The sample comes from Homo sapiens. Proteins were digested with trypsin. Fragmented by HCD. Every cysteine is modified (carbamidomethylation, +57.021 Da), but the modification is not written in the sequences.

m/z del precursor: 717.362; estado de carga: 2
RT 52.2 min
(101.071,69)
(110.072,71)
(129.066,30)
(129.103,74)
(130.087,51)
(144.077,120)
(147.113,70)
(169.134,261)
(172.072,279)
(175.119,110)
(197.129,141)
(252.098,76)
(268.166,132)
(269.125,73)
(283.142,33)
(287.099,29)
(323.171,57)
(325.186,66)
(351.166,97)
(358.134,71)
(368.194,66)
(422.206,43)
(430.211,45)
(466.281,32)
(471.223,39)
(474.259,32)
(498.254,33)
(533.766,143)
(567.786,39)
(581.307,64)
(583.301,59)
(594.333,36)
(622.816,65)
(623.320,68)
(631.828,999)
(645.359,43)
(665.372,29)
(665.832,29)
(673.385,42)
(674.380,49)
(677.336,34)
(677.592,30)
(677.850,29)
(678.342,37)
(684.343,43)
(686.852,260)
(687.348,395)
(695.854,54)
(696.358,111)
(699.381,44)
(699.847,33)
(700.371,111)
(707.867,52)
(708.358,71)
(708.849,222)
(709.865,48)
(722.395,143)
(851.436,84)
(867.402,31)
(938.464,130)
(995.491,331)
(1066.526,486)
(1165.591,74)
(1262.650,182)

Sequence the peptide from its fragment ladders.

Given a precursor m/z of 717.362 and a charge of 2+, the neutral mass equals 1432.709 Da.

Reading the y ions from the C-terminus, with water plus a proton (19.018) as the start:
y1 147.113: +128.095 = K
y3 466.281: +319.168 = a gap consistent with R + Y
y4 594.333: +128.052 = Q
y5 665.372: +71.039 = A
y6 722.395: +57.023 = G
y7 851.436: +129.041 = E
y8 938.464: +87.028 = S
y9 995.491: +57.027 = G
y10 1066.526: +71.035 = A
y11 1165.591: +99.065 = V
y12 1262.650: +97.059 = P
How far from the last y ion to MH+? 171.07 = a gap consistent with G + N

b series, read from the N-terminus, starting from a proton (1.007):
b(n) 172.072: +171.065 = a gap consistent with G + N
b(n) 269.125: +97.053 = P
b(n) 368.194: +99.069 = V

That gives [171.065]PVAGSEGAQ[319.168]K; these steps do not settle the rest.

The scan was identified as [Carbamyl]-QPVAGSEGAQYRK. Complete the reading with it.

- [Carbamyl]-Q: calculated 171.064, observed 171.065
- YR: calculated 319.164, observed 319.168
Total: 1432.706 Da calculated, 1432.709 Da from the precursor.

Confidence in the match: 0.99
What each peak is: y12 2+ = 631.828 | y10 = 1066.526 | y9 = 995.491 | b1 = 172.072 | internal PV-CO = 169.134 | precursor-NH3 2+ = 708.849 | y12 = 1262.650 | y6 = 722.395 | y10 2+ = 533.766 | internal PV = 197.129 | internal PVA = 268.166 | y8 = 938.464 | a1 = 144.077 | b3-NH3 = 351.166 | y7 = 851.436 | b2-NH3 = 252.098 | y1-H2O = 129.103 | y11 = 1165.591 | b2 = 269.125 | precursor-H2O 2+ = 708.358 | y1 = 147.113 | imm. Q = 101.071 | y12-NH3 2+ = 623.320 | b3 = 368.194 | internal PVAG = 325.186 | y12-H2O 2+ = 622.816 | y11 2+ = 583.301 | y1-NH3 = 130.087 | b4-NH3 = 422.206 | y4 = 594.333 | y9 2+ = 498.254 | y3 = 466.281 | internal AG = 129.066 | y5 = 665.372